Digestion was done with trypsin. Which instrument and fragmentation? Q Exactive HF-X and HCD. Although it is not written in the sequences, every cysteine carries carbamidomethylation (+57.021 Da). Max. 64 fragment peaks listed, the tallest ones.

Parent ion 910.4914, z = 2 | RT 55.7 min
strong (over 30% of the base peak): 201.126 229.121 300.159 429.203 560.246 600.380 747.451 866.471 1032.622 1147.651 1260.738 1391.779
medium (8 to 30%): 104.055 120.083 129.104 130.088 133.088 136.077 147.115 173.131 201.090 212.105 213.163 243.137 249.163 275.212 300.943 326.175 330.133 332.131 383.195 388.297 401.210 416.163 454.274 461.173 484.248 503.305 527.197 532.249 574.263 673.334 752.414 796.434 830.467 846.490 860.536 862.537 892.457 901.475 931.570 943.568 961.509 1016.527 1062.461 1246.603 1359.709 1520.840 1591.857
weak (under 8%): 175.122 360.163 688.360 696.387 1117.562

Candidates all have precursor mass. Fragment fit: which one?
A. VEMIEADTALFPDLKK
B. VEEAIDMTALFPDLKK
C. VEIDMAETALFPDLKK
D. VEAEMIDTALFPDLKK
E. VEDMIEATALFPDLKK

(D)

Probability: 0.99
Matched peaks: y1 = 147.115; y2 = 275.212; y3 = 388.297; y5 = 600.380; y6 = 747.451; y7 = 860.536; y8 = 931.570; y9 = 1032.622; y10 = 1147.651; y11 = 1260.738; y12 = 1391.779; y12(2+) = 696.387; y14 = 1591.857; y14(2+) = 796.434; b2 = 229.121; b3 = 300.159; b4 = 429.203; b5 = 560.246; b6 = 673.334; y1-H2O = 129.104; y1-NH3 = 130.088; a2 = 201.126; a4 = 401.210; a5 = 532.249; int(EA) = 201.090; int(PDL) = 326.175; int(EAE) = 330.133; int(AEM) = 332.131; int(MID) = 360.163; int(PDLK) = 454.274; int(EAEM) = 461.173; Imm-M = 104.055; Imm-F = 120.083